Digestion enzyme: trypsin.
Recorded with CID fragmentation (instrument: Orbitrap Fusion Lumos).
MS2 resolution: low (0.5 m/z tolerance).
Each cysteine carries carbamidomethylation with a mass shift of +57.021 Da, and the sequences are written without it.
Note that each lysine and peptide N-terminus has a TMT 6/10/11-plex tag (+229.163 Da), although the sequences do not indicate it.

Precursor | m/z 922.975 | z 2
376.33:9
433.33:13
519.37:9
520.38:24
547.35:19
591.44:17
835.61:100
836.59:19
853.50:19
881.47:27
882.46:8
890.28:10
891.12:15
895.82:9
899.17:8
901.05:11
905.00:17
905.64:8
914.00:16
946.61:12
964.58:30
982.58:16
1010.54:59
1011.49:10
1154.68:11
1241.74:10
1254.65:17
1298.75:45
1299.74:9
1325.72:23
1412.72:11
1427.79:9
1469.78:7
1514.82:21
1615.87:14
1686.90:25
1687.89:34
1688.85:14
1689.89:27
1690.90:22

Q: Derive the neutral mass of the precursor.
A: The expression (m/z − 1.00728) × 2 evaluates to 1843.935 Da.

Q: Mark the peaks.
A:
- 835.61: y6
- 1010.54: b7
- 1298.75: y10
- 964.58: y7
- 881.47: b6
- 520.38: y3
- 1325.72: b10
- 1514.82: y12
- 853.50: a6
- 547.35: b3
- 836.59: y6 isotope
- 1254.65: b9
- 591.44: y4
- 914.00: precursor-H2O^2
- 982.58: a7
- 433.33: y2
- 946.61: y7-H2O
- 1154.68: y8
- 1412.72: b11
- 1241.74: y9
- 1011.49: b7 isotope
- 376.33: y1
- 1427.79: y11
- 519.37: a3
- 1299.74: y10 isotope
- 882.46: b6 isotope
- 1469.78: b12

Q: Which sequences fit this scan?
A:
1. TSEGSW(kyn)EPFASGK - fairly high, 90%

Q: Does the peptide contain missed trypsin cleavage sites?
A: There are none.

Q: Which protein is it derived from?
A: Transthyretin (Ttr, P07309), residues 56 to 68.

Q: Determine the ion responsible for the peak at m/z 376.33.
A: m/z: 376.33 | Ion: y1 | Description: the last residue (K), charge 1+

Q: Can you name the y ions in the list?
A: y1, y2, y3, y4, y6, y7, y8, y9, y10, y11 and y12.